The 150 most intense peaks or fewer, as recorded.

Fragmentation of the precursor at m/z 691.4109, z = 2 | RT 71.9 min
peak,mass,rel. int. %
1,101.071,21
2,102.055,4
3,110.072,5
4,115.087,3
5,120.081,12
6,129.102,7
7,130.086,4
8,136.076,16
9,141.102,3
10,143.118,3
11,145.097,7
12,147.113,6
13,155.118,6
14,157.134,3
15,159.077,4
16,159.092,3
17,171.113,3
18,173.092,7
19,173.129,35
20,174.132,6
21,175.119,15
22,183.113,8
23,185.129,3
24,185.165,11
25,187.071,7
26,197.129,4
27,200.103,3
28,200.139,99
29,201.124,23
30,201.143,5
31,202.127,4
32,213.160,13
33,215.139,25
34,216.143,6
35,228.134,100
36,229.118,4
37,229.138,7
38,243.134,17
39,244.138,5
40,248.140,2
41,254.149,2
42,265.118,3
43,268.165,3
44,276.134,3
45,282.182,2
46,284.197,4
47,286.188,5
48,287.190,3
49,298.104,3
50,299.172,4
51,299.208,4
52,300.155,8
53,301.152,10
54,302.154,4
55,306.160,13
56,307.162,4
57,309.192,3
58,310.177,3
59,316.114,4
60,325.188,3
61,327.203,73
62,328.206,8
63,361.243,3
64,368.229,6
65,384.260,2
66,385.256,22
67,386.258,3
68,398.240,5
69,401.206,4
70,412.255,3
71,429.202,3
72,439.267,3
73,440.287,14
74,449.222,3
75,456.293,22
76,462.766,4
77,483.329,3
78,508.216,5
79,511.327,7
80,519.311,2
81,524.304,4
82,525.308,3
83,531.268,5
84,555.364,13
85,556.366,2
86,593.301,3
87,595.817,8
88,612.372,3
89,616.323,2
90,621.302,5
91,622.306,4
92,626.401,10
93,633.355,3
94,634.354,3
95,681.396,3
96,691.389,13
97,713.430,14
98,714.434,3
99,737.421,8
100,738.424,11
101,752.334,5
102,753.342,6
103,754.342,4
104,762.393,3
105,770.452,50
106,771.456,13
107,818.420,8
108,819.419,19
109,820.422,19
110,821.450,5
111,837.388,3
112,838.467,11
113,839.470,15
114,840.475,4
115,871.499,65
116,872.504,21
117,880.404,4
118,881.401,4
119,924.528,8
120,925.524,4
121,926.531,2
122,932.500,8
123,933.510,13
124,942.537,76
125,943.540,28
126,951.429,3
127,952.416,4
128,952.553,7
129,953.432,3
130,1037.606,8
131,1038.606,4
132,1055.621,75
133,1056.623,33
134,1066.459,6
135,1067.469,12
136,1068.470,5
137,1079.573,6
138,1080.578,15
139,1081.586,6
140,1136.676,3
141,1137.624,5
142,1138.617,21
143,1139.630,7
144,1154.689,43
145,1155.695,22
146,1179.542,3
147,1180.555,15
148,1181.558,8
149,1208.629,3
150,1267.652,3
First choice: NIVLATGSAVAPLR
Confidence: 99%
Calculated monoisotopic mass: 1380.8089 Da | Error: -1.2 ppm | Explained intensity: 59% | Backbone bonds with an ion: 11 of 13 | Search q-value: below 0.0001 | Precursor neutral mass: 1380.807 Da | Order not shown by the fragments: N1-I2, P12-L13
Peak identities: 143.118: int(AV-CO) | 145.097: int(AT-CO) | 157.134: int(LA-CO) | 159.077: int(TG) | 171.113: int(AV) | 173.092: int(AT) | 175.119: y(1) | 185.129: int(LA) | 185.165: int(IV-CO) | 200.139: a(2) | 201.143: a(2) M+1 | 213.160: int(IV) | 228.134: b(2) | 229.138: b(2) M+1 | 268.165: int(VAP) | 282.182: int(APL) | 284.197: int(VLA) | 299.208: a(3) | 309.192: b(3)-H2O | 310.177: b(3)-NH3 | 327.203: b(3) | 328.206: b(3) M+1 | 368.229: y(3)-NH3 | 385.256: y(3) | 386.258: y(3) M+1 | 439.267: y(4)-NH3 | 440.287: b(4) | 456.293: y(4) | 462.766: y(10)-H2O 2+ | 483.329: a(5) | 511.327: b(5) | 519.311: y(11)-H2O 2+ | 555.364: y(5) | 556.366: y(5) M+1 | 612.372: b(6) | 626.401: y(6) | 713.430: y(7) | 714.434: y(7) M+1 | 770.452: y(8) | 771.456: y(8) M+1 | 871.499: y(9) | 872.504: y(9) M+1 | 924.528: y(10)-H2O | 925.524: y(10)-H2O M+1 | 926.531: y(10)-H2O M+2 | 942.537: y(10) | 943.540: y(10) M+1 | 1037.606: y(11)-H2O | 1038.606: y(11)-H2O M+1 | 1055.621: y(11) | 1056.623: y(11) M+1 | 1136.676: y(12)-H2O | 1154.689: y(12) | 1155.695: y(12) M+1
Another precursor seems to contribute: LEGELTGGVYTLK [z=2] - 147.113: y(1) | 243.134: b(2) | 300.155: b(3) | 361.243: y(3) | 737.421: y(7) | 838.467: y(8)

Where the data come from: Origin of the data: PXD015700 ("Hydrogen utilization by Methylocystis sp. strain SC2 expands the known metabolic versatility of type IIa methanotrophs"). This sample is of Methylocystis hydrogenophila origin. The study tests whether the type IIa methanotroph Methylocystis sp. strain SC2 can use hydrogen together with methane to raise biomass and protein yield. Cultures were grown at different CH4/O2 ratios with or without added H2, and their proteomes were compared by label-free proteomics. enzyme=trypsin. Run on Q Exactive.